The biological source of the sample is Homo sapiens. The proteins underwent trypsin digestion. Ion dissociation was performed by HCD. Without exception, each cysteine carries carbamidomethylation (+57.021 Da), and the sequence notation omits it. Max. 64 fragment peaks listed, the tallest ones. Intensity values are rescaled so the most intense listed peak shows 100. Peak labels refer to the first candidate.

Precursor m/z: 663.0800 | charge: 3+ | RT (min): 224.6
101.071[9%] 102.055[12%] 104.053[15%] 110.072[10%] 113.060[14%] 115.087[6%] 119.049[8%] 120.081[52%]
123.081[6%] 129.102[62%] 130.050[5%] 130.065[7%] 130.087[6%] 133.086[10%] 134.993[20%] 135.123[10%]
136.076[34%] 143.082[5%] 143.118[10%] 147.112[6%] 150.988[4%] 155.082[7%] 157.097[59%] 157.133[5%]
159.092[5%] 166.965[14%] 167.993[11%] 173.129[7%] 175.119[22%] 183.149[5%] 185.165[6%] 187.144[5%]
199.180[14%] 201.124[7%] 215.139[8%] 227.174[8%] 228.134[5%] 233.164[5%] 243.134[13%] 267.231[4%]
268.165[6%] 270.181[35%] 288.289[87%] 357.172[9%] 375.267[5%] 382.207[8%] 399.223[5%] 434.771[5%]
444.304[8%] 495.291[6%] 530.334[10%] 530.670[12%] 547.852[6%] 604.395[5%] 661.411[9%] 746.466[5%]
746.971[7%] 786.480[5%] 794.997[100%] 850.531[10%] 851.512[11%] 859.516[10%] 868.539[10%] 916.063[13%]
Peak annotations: 175.119 (y1+), 444.304 (y3+), 868.539 (y7+), 434.771 (y7++), 547.852 (y9++), 604.395 (y10++), 661.411 (y11++), 746.466 (y13++), 794.997 (y14++), 530.334 (y14+++), 859.516 (y15++), 916.063 (y16++), 157.097 (b1+), 270.181 (b2+), 399.223 (b3+), 850.531 (y7-H2O+), 851.512 (y7-NH3+), 786.480 (y14-NH3++), 129.102 (a1+), 155.082 (PG internal), 199.180 (IL-CO internal), 215.139 (LE-CO internal), 227.174 (IL internal), 228.134 (LN internal), 243.134 (LE internal), 268.165 (PGL internal), 382.207 (PGLN internal), 495.291 (PGLNI internal), 102.055 (Imm-E), 530.670 (y14+++ 13C), 746.971 (y13++ 13C)
Likeliest peptide: (+43.01)-ILEPGLNILIPVLDRIR - 90%
Modifications: carbamylation on the N-terminus
Formula: C91H159N25O24
Monoisotopic mass: 1986.1990 Da
Error: +9.6 ppm
Explained intensity: 54%
Bonds covered: 10 of 16
Protein match: Stomatin-like protein 2, mitochondrial (STOML2, Q9UJZ1)
Protein positions: 58-74
Observed mass: 1986.218 Da